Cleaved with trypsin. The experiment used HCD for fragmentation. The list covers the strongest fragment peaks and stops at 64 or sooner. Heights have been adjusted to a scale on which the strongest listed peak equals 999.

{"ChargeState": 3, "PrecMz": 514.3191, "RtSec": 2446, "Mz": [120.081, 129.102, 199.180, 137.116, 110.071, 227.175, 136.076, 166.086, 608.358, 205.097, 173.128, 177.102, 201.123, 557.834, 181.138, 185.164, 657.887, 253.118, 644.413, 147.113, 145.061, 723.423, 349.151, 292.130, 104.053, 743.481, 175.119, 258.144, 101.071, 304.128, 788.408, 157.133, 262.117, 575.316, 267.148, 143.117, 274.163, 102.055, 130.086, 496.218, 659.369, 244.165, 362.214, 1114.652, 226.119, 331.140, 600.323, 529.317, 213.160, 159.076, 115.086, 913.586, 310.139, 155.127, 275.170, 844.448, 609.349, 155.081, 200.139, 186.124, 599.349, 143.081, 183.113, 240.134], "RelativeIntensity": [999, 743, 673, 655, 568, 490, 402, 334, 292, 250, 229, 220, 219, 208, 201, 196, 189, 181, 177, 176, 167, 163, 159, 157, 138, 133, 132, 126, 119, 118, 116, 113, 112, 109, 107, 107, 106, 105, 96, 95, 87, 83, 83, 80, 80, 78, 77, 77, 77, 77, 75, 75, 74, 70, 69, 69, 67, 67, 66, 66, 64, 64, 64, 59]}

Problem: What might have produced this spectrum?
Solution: ILVTGGSGLVGKAIQK
Confidence: 99%
Close rivals: nothing close

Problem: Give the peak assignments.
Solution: 147.113: y_1, 275.170: y_2, 644.413: y_6, 743.481: y_7, 913.586: y_9, 529.317: y_11++, 1114.652: y_12, 557.834: y_12++, 608.358: y_13++, 657.887: y_14++, 227.175: b_2, 129.102: y_1-H2O, 130.086: y_1-NH3, 258.144: y_2-NH3, 599.349: y_13-H2O++, 199.180: a_2, 101.071: imm Q

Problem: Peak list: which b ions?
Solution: b2.

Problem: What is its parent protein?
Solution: GDP-L-fucose synthase (GFUS, Q13630), residues 10 to 25.

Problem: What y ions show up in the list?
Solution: y1, y2, y6, y7, y9, y11, y12, y13 and y14.